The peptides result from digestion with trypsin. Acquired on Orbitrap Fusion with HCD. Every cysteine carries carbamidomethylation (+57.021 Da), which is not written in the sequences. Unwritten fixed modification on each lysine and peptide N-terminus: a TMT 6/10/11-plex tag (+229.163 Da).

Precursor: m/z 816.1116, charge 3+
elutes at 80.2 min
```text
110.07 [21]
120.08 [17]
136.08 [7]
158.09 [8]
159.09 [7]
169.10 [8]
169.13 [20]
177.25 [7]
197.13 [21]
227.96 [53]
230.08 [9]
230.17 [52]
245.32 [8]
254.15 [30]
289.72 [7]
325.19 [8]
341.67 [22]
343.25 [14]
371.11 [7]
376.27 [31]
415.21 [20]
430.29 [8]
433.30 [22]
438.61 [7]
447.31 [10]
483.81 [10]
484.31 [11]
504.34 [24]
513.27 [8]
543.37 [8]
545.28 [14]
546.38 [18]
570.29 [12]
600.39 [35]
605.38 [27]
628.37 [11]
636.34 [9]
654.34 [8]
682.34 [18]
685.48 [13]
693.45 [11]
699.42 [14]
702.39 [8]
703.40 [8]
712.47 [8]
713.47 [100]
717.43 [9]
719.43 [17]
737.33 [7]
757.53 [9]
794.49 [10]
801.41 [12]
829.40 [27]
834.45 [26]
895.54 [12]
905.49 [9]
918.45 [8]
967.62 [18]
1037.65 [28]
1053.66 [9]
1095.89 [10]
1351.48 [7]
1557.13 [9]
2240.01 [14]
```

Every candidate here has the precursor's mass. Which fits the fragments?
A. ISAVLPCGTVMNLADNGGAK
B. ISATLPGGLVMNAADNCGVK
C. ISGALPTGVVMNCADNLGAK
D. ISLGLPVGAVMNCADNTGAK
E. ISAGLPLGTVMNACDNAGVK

The answer is D. In terms of matched b and y ions, the counts are 7 for A, 3 for B, 5 for C, 13 for D and 3 for E.

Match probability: 99%
What each peak is:
intact tag 230.17
int. PVG 254.15
int. PVGA 325.19
b1+ 343.25
y1+ 376.27
b2+ 430.29
y2+ 447.31
y3+ 504.34
b3+ 543.37
b4+ 600.39
y4+ 605.38
a5+ 685.48
y5-NH3+ 702.39
b5+ 713.47
y5+ 719.43
y6+ 834.45
y7+ 905.49
b9+ 1037.65